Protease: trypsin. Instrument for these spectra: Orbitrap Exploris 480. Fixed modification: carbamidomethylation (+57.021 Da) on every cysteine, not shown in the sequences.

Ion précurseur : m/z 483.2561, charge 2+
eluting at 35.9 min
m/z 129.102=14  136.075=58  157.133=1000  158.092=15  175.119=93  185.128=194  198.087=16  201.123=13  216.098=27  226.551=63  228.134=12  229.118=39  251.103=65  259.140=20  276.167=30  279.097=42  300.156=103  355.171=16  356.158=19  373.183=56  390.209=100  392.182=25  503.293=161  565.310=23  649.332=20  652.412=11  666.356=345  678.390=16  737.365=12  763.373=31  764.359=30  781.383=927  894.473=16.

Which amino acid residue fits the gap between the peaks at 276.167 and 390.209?
A residue mass of 114.043, that of asparagine (N), matches the observed gap of 114.042.

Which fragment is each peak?
y1 175.12; y2 276.17; y3 390.21; y4 503.29; y5 666.36; y6 781.38; y7 894.47; b2 185.13; b3 300.16; y1-17 158.09; y2-17 259.14; y3-17 373.18; y5-17 649.33; y6-18 763.37; y6-17 764.36; a2 157.13; int(NT-18) 198.09; int(ID-28) 201.12; int(NT) 216.10; int(LN) 228.13; int(ID) 229.12; int(DY-28) 251.10; int(DY) 279.10; int(IDY) 392.18; imm. Y 136.08

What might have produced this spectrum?
#1 AIDYLNTR 99%